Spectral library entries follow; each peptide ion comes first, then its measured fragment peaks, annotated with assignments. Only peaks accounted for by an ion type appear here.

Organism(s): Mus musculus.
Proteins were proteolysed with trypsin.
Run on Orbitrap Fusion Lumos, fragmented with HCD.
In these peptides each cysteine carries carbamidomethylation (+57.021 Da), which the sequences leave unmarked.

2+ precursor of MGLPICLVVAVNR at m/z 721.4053
MZ=175.1210|INT=7 = y1
MZ=183.1516|INT=35 = internal LP-28
MZ=189.0719|INT=20 = b2
MZ=211.1470|INT=17 = internal LP
MZ=274.1242|INT=5 = internal IC
MZ=289.1622|INT=6 = y2
MZ=302.1570|INT=10 = b3
MZ=373.1969|INT=6 = internal CLV
MZ=388.2369|INT=6 = y3
MZ=399.2127|INT=8 = b4
MZ=459.2762|INT=19 = y4
MZ=558.3439|INT=34 = y5
MZ=570.8415|INT=45 = y10(2+)
MZ=583.3393|INT=10 = internal PICLV
MZ=627.3790|INT=4 = y11(2+)
MZ=657.4138|INT=40 = y6
MZ=682.4010|INT=5 = internal PICLVV
MZ=770.4996|INT=34 = y7
MZ=930.5331|INT=100 = y8
MZ=1043.6155|INT=26 = y9
MZ=1140.6700|INT=84 = y10
MZ=1310.7815|INT=5 = y12
Assignment confidence: 99%

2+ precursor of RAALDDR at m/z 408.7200
MZ=158.0918|INT=14 = y1-17
MZ=175.1185|INT=85 = y1
MZ=211.1174|INT=10 = b2-17
MZ=273.1200|INT=14 = y2-17
MZ=282.1552|INT=8 = b3-17
MZ=290.1462|INT=100 = y2
MZ=384.2720|INT=9 = a4
MZ=400.2066|INT=17 = p-17(2+)
MZ=412.2658|INT=14 = b4
MZ=510.2680|INT=23 = b5-17
MZ=527.2943|INT=70 = b5
MZ=589.2917|INT=16 = y5
MZ=625.2977|INT=9 = b6-17
MZ=642.3321|INT=31 = b6
MZ=660.3315|INT=35 = y6
Assignment confidence: 99%

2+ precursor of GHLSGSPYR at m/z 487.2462
MZ=167.0928|INT=34 = a2
MZ=175.1191|INT=17 = y1
MZ=195.0879|INT=100 = b2
MZ=224.1033|INT=8 = internal GSP-18
MZ=242.1143|INT=18 = internal GSP
MZ=258.1453|INT=6 = internal LSG
MZ=290.1629|INT=7 = b3-18
MZ=308.1726|INT=16 = b3
MZ=418.2099|INT=23 = y3-17
MZ=435.2341|INT=6 = y3
MZ=579.2911|INT=17 = y5
MZ=666.3220|INT=84 = y6
MZ=761.3957|INT=7 = y7-18
MZ=779.4045|INT=92 = y7
Assignment confidence: 99%